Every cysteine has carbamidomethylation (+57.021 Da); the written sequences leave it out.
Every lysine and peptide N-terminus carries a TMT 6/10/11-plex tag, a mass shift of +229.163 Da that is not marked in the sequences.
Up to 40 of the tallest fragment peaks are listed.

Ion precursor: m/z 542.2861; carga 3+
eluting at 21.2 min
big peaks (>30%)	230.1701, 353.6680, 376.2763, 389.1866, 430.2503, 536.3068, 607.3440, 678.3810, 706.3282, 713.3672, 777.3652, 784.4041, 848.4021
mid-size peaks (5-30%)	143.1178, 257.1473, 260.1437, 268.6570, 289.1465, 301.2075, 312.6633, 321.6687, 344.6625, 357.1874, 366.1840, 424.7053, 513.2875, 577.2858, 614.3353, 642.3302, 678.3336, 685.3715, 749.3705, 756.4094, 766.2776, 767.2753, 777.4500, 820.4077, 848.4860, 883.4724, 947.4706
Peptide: AEM[+15.9949]EAAVAACK, probability 0.99
Mods: oxidation on M3; Chemical formula: C62[13C]8H119N15[15N]2O22S2; Monoisotopic mass: 1623.8366 Da; Error: -0.1 ppm; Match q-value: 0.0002; Source protein: Methylmalonate-semialdehyde/malonate-semialdehyde dehydrogenase [acylating], mitochondrial (Aldh6a1, Q02253); Position in protein: 77-87; Organism: Rattus norvegicus
Fragment annotation: {"intact tag": 230.1701, "y2-NH3++": 260.1437, "y2++": 268.6570, "b1": 301.2075, "y1": 376.2763, "b2": 430.2503, "b3-CH4SO": 513.2875, "y2": 536.3068, "b3": 577.2858, "y3": 607.3440, "b4-CH4SO": 642.3302, "a4": 678.3336, "y4": 678.3810, "b4": 706.3282, "b5-CH4SO": 713.3672, "a5": 749.3705, "b5": 777.3652, "y5": 777.4500, "b6-CH4SO": 784.4041, "a6": 820.4077, "b6": 848.4021, "y6": 848.4860, "b7-CH4SO": 883.4724, "b7": 947.4706}

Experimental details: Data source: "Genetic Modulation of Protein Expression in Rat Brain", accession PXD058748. Sampled organism(s): Rattus norvegicus. Conditions of this sample: material: whole brain. Cleavage enzyme: trypsin. Acquired on Orbitrap Fusion with HCD.